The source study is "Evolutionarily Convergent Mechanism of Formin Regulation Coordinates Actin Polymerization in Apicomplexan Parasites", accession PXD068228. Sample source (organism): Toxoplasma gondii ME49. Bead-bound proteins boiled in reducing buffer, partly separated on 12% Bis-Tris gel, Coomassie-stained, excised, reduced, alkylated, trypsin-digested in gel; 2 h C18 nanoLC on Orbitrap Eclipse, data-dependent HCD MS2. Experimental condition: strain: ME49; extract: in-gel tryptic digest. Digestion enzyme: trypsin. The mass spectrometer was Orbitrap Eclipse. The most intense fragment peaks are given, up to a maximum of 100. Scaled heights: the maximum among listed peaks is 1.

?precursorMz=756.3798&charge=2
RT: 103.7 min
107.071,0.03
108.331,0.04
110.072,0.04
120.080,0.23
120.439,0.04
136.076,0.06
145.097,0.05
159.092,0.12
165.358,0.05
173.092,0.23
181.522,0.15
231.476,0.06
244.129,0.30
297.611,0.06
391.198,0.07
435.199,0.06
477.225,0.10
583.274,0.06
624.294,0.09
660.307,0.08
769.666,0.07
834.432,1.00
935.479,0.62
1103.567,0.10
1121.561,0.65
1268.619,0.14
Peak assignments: 477.23: y5 | 624.29: y6 | 834.43: y8 | 935.48: y9 | 1121.56: y10 | 1268.62: y11 | 173.09: b2 | 244.13: b3 | 391.20: b4 | 145.10: a2 | 120.08: imm(F) | 159.09: imm(W)
Matches:
#1 TAAFWTPLFGMGGR [99%]
Theoretical neutral mass: 1510.7391 Da | Precursor error: +3.9 ppm | Share of listed intensity explained: 80% | Cleavages seen: 7 of 13 | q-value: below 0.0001 | From protein: Transmembrane protein (TGME49_310370, S8EYI6) | Observed mass: 1510.745 Da | Order taken from the database: T1-A2, P7-L8, G10-R14